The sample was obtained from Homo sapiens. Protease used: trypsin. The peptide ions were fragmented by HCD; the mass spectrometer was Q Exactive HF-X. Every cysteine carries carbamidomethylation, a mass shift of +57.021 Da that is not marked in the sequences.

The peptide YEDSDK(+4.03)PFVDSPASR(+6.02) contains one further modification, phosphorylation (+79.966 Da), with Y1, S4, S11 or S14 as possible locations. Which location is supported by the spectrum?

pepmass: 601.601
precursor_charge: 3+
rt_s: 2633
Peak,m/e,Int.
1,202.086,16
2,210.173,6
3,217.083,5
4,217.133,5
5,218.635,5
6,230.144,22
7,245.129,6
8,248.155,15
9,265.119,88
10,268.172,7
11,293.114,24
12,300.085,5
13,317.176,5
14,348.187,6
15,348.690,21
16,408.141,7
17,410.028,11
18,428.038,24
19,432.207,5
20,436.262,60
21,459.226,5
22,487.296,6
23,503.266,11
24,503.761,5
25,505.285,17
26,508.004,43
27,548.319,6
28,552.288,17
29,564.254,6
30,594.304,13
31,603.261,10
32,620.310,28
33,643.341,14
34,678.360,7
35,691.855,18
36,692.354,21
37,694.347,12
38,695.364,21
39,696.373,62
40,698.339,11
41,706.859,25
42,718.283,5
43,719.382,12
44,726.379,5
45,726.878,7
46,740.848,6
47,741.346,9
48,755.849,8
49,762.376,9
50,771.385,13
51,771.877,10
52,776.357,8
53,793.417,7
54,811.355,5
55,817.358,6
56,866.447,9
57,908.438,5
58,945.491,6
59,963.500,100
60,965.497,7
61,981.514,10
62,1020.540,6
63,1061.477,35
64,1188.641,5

Localized to S11: YEDSDK(+4.03)PFVDS(+79.97)PASR(+6.02). Fits S11, not S14: y4(2+) at 218.635, y2 at 268.172 and y4 at 436.262. It is S11, and not S4, that fits y5 at 603.261, y7 at 817.358 and y9 at 1061.477. A modification at S11 accounts for b2 at 293.114, y12(2+) at 698.339 and y9 at 1061.477, whereas one at Y1 does not.

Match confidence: 99%
Labelled peaks:
  963.500 y9-H3PO4
  265.119 a2
  436.262 y4
  1061.477 y9
  620.310 y6-H3PO4
  706.859 y13-H3PO4(2+)
  293.114 b2
  505.285 y5-H3PO4
  248.155 int(DK(+4.03))
  771.385 y14-H3PO4(2+)
  719.382 y7-H3PO4
  698.339 y12(2+)
  603.261 y5
  866.447 y8-H3PO4
  755.849 y13(2+)
  268.172 y2
  408.141 b3
  548.319 y10-H3PO4(2+)
  245.129 int(PF)
  817.358 y7
  718.283 y6
  218.635 y4(2+)
  217.133 int(PF-CO)
  459.226 int(PFVD)